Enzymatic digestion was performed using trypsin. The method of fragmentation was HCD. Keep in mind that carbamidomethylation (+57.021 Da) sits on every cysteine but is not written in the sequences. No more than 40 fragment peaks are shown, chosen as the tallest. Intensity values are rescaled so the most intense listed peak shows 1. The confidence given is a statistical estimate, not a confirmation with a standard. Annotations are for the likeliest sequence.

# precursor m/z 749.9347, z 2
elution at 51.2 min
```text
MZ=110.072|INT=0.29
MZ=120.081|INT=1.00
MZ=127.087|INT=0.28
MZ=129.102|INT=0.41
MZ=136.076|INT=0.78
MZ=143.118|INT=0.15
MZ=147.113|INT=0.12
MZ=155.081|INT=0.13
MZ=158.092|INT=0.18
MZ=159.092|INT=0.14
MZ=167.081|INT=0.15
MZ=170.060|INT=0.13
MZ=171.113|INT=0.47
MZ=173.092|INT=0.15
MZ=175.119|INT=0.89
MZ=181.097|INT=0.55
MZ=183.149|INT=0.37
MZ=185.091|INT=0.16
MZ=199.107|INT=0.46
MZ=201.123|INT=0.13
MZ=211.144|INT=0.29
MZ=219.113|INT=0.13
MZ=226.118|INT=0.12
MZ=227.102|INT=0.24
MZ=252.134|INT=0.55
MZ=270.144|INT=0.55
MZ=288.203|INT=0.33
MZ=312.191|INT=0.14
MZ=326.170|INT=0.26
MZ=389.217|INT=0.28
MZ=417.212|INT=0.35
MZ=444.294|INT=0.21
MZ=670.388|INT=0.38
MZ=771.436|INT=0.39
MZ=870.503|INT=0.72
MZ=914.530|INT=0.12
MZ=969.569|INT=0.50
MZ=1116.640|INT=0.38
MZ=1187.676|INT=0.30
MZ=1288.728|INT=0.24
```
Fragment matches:
immonium F: 120.081
internal-VA-CO: 143.118
internal-TA-H2O: 155.081
y1-NH3: 158.092
internal-VA: 171.113
internal-TA: 173.092
y1: 175.119
internal-PT-H2O: 181.097
a2: 183.149
internal-PT: 199.107
internal-VT: 201.123
b2: 211.144
internal-AF: 219.113
internal-PE: 227.102
internal-PTA-H2O: 252.134
internal-PTA: 270.144
b3: 312.191
internal-PEV: 326.170
internal-PTAF: 417.212
y4: 444.294
y6: 670.388
y7: 771.436
y8: 870.503
y9: 969.569
y10: 1116.640
y11: 1187.676
y12: 1288.728
Leading candidate: IPTAFVVTPEVVAR
Confidence: almost certain, 99%
Theoretical neutral mass: 1497.8555 Da
Precursor mass error: -0.4 ppm
Intensity explained: 75%
Bond coverage: 9 of 13